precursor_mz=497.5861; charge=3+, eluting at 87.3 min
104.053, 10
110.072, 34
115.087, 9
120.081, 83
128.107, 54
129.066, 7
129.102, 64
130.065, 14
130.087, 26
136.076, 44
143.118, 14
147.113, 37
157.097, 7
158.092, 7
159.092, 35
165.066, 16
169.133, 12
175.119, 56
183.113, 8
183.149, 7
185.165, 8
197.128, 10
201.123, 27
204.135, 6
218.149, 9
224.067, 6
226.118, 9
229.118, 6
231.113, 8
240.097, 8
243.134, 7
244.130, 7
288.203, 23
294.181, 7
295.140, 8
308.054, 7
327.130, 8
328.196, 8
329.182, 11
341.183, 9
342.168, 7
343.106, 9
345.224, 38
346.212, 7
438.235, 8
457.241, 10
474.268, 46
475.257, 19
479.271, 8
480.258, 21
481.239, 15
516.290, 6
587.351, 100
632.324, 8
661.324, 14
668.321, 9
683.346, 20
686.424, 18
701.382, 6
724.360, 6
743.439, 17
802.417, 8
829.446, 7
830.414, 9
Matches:
#1 [+42.0106]-INREQFWEQAK, probability 0.80
Observed mass: 1489.736 Da
Assignments:
147.11 y1+
218.15 y2+
346.21 y3+
475.26 y4+
661.32 y5+
668.32 y10++
683.35 b5+
830.41 b6+
129.10 y1-H2O+
130.09 y1-NH3+
201.12 y2-NH3+
328.20 y3-H2O+
329.18 y3-NH3+
457.24 y4-H2O+
128.11 a1+
802.42 a6+
120.08 Imm-F
159.09 Imm-W

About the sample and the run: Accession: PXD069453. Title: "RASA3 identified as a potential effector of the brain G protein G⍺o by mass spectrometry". The material is from Mus musculus. Recorded for this sample: material: whole brain lysate immunoprecipitate; treatment: anti-Gαo IP, GDP; dose: 100 µM nucleotide; extract: gel plug in-gel tryptic digest. The peptides result from digestion with trypsin. Spectra were acquired by HCD fragmentation; the instrument was Q Exactive Plus.